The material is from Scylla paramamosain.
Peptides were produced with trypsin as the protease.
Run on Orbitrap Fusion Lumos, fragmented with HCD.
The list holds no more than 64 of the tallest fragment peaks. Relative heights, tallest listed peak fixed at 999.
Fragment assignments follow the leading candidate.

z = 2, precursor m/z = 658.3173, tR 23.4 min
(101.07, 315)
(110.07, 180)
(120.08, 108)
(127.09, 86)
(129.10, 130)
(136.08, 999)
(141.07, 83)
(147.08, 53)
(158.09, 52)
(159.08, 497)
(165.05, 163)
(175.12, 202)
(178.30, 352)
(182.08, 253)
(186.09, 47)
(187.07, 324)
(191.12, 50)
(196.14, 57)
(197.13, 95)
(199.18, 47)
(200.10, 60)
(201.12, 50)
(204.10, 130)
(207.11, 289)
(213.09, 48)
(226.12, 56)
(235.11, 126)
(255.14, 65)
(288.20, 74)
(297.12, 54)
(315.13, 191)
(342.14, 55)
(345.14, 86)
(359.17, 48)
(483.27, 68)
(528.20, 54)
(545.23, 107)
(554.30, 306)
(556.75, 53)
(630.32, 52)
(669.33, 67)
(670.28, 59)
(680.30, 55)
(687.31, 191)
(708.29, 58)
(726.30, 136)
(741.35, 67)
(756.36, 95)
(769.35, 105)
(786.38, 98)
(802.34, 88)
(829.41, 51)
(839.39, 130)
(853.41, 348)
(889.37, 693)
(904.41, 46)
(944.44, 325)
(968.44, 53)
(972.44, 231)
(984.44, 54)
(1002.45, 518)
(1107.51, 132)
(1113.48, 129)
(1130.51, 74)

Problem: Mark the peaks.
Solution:
- y1, 175.12
- y4, 483.27
- y5, 554.30
- y6, 669.33
- y7, 756.36
- y8, 853.41
- y9, 968.44
- b2, 235.11
- y1-NH3, 158.09
- y2-NH3, 255.14
- a2, 207.11
- immonium Y, 136.08

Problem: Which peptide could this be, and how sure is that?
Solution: AYLDPSDAPNPR, probability 0.99

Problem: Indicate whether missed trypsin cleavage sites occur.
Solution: The peptide contains none.